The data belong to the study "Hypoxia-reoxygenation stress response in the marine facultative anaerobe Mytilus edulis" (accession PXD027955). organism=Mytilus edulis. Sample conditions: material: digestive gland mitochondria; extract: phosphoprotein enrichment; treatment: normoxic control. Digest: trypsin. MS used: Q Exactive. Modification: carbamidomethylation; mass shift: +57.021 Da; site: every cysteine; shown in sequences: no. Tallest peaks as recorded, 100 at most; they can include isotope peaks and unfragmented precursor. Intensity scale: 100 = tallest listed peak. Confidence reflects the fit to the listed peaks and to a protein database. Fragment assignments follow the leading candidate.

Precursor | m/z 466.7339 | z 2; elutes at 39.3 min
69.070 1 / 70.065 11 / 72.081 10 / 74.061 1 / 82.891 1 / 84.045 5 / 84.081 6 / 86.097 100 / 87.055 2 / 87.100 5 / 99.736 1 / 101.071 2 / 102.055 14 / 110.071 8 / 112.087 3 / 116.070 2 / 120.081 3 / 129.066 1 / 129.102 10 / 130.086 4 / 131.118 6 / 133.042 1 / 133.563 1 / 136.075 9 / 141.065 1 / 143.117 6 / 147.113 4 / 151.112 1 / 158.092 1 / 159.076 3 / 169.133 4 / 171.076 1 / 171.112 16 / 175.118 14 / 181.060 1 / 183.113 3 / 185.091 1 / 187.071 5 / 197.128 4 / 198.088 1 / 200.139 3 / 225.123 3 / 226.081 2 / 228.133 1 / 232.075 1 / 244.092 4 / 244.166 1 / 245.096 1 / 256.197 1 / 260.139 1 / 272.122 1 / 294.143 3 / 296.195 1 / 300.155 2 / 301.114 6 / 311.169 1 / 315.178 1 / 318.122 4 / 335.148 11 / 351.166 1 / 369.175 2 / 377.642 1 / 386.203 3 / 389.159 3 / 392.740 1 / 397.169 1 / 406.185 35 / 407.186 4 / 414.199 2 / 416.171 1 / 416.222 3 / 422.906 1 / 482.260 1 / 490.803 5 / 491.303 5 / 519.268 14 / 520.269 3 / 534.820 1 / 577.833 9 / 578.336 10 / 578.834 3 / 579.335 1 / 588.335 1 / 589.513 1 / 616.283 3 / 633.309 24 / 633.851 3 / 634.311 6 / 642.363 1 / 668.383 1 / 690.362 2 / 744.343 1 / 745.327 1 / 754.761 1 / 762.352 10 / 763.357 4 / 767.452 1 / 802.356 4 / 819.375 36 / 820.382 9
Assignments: 175.118: y1; 335.148: y2; 406.185: y3; 519.268: y4; 260.139: y4 2+; 633.309: y5; 762.352: y6; 819.375: y7; 171.112: b2; 300.155: b3; 414.199: b4; 158.092: y1-NH3; 318.122: y2-NH3; 389.159: y3-NH3; 616.283: y5-NH3; 744.343: y6-H2O; 745.327: y6-NH3; 802.356: y7-NH3; 397.169: b4-NH3; 143.117: a2; 386.203: a4; 159.076: GE-CO internal; 187.071: GE internal; 200.139: NI-CO internal; 226.081: EN-H2O internal; 228.133: NI internal; 232.075: AC internal; 244.092: EN internal; 301.114: GEN internal; 84.045: imm E-H2O; 86.097: imm L/I; 87.055: imm N; 102.055: imm E; 112.087: imm R-NH3; 133.042: imm C(cam); 87.100: imm L/I M+1; 245.096: EN internal M+1; 407.186: y3 M+1; 520.269: y4 M+1; 634.311: y5 M+1; 763.357: y6 M+1; 820.382: y7 M+1
Putative peptide: LGENIACR (0.99)
Modifications: only the fixed ones | Monoisotopic mass: 931.4546 Da | Matched intensity: 69% | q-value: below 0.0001 | Precursor neutral mass: 931.453 Da | Order taken from the database: none